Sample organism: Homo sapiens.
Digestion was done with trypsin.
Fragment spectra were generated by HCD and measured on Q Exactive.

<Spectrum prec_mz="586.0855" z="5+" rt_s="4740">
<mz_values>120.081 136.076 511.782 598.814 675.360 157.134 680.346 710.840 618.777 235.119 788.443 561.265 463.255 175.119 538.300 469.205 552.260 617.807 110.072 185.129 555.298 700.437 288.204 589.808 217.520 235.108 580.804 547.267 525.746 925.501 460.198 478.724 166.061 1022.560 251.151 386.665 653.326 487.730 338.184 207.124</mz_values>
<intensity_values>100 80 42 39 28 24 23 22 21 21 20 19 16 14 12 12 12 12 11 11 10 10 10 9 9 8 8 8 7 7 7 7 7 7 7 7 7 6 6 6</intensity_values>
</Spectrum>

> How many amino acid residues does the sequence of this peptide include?
It contains 25 residues.

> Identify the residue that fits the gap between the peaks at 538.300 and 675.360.
The difference is 137.060, which corresponds to histidine (H), residue mass 137.059.

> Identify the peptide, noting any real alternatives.
* ALPHSHM[+15.9949]PSFLADFYSSPHLHSLYR | 0.90

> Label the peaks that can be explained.
110.07 -> imm. H | 120.08 -> imm. F | 136.08 -> imm. Y | 157.13 -> a2 | 175.12 -> y1 | 185.13 -> b2 | 207.12 -> internal PH-CO | 235.11 -> internal SF | 235.12 -> internal PH | 251.15 -> internal HL | 338.18 -> y2 | 463.26 -> y7++ | 478.72 -> b9-H2O++ | 487.73 -> b9++ | 511.78 -> y8++ | 538.30 -> y4 | 552.26 -> b10-H2O++ | 555.30 -> y9++ | 561.27 -> b10++ | 589.81 -> y10-H2O++ | 598.81 -> y10++ | 617.81 -> b11++ | 653.33 -> b12++ | 675.36 -> y5 | 680.35 -> y11++ | 710.84 -> b13++ | 788.44 -> y6 | 925.50 -> y7 | 1022.56 -> y8